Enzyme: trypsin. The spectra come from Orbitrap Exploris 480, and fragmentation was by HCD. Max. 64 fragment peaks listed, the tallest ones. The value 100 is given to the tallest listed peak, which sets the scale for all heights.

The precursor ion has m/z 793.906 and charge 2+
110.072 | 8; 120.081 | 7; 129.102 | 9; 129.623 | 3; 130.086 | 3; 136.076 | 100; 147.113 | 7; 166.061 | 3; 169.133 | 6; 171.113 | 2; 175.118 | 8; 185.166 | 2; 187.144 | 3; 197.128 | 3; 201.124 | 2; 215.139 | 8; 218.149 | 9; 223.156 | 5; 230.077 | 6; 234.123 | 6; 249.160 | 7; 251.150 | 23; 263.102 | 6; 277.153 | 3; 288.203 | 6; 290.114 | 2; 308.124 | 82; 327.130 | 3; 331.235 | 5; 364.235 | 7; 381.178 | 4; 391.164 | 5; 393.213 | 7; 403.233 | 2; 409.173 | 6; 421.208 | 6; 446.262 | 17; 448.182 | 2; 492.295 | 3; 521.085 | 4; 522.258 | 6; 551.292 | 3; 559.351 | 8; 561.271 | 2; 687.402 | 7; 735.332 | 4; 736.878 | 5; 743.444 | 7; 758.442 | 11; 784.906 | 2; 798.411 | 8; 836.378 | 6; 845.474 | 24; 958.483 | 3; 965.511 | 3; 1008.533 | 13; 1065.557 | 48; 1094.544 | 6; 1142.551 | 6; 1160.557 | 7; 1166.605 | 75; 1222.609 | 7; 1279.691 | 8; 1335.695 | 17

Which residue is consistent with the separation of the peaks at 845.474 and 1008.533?
The gap comes to 163.059. The residue that fits is tyrosine (Y), residue mass 163.063.

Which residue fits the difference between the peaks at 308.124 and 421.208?
Spacing 113.084 -> leucine or isoleucine (L/I), residue mass 113.084.

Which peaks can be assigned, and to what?
147.113 (y_1), 218.149 (y_2), 331.235 (y_3), 446.262 (y_4), 559.351 (y_5), 687.402 (y_6), 758.442 (y_7), 845.474 (y_8), 1008.533 (y_9), 1065.557 (y_10), 1166.605 (y_11), 1279.691 (y_12), 308.124 (b_3), 421.208 (b_4), 522.258 (b_5), 129.102 (y_1-18), 130.086 (y_1-17), 201.124 (y_2-17), 290.114 (b_3-18), 561.271 (b_6-18), 393.213 (a_4), 784.906 (precursor-18^2), 187.144 (internal IT-28), 197.128 (internal IT-18), 215.139 (internal IT), 249.160 (internal YI-28), 277.153 (internal YI), 409.173 (internal TGYS), 136.076 (Imm-Y)

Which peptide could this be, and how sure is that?
SGYITGYSAQIDIAK
Confidence: 99%
Runners-up: -

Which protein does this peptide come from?
Transcriptional regulator, AsnC family (Pden_4957, A1BBX3), residues 46 to 60.